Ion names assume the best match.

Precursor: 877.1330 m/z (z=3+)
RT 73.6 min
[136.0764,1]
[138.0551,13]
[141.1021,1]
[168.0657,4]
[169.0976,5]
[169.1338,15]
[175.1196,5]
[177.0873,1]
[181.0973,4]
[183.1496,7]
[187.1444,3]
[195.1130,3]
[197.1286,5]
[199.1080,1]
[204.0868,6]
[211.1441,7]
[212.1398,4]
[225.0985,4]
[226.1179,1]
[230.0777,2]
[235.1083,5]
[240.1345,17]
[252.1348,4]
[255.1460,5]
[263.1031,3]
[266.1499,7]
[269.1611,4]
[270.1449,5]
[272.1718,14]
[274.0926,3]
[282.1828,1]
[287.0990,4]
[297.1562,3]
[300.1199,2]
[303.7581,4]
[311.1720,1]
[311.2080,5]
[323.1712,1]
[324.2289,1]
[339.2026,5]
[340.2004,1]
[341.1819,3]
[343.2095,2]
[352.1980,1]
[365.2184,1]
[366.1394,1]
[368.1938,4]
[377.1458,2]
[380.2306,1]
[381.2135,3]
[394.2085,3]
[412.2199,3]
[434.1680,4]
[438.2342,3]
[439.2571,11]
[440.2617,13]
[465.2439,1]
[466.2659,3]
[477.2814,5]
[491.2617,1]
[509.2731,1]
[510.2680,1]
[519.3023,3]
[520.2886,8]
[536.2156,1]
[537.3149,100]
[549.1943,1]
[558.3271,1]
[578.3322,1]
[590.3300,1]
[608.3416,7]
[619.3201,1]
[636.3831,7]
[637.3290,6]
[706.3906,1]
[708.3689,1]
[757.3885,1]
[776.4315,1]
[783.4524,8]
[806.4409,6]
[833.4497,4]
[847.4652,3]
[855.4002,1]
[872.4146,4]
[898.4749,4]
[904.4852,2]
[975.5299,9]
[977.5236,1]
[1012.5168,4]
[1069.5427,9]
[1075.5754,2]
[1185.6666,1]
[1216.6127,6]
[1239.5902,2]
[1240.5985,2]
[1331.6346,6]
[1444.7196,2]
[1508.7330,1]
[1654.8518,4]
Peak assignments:
mz,ion
141.1021,internal AP-28
169.0976,internal AP
169.1338,internal PV-28
175.1196,y1
181.0973,internal PT-18
183.1496,internal PL-28
195.1130,internal PP
197.1286,internal PV
199.1080,internal PT
211.1441,internal PL
212.1398,a3
226.1179,internal GAP
230.0777,internal ND
235.1083,internal DF-28
240.1345,b3
252.1348,internal PTA-18
255.1460,y2-17
263.1031,internal DF
266.1499,internal PPA
269.1611,y5^2
270.1449,internal PTA
272.1718,y2
282.1828,internal APL
287.0990,internal GND
297.1562,internal PAAG
311.1720,internal APAA
311.2080,a4
324.2289,internal PLL
339.2026,b4
341.1819,internal TAPA
343.2095,y3
365.2184,internal APVP
368.1938,internal PAAGA
377.1458,internal NDF
434.1680,internal DFGN
438.2342,internal PTAPA
439.2571,internal PLLD
440.2617,y4
465.2439,internal PAAGAP
466.2659,internal PVPTA
509.2731,internal PTAPAA
520.2886,y5-17
537.3149,y5
590.3300,b7-18
608.3416,b7
636.3831,y6
776.4315,b9
783.4524,y7
847.4652,b10
898.4749,y8
904.4852,b11
975.5299,b12
1012.5168,y9
1069.5427,y10
1185.6666,b14
1216.6127,y11
1331.6346,y12
1444.7196,y13
1654.8518,y15
Sequence: AAPVPTAPAAGAPLLDFGNDFVPPAPR
Posterior probability: 0.99
Mods: none
Chemical formula: C122H185N31O34
Calculated monoisotopic mass: 2628.3700 Da
Error: +2.7 ppm
Explained intensity: 78%
Cleavages seen: 20 of 26
Protein match: Reticulon (RTN4, F6VFB4)
Organism: Equus caballus
Measured neutral mass: 2628.377 Da
Cleavage: one end was not made by the enzyme
Order not shown by the fragments: A1-P3, P5-A7, P8-A9, P13-L14

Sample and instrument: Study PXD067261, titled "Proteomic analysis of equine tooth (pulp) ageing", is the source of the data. The material is from Equus caballus. Sample details: material: dental pulp of cheek tooth; extract: guanidine hydrochloride extract. Digestion: trypsin. Data acquired on Q Exactive HF.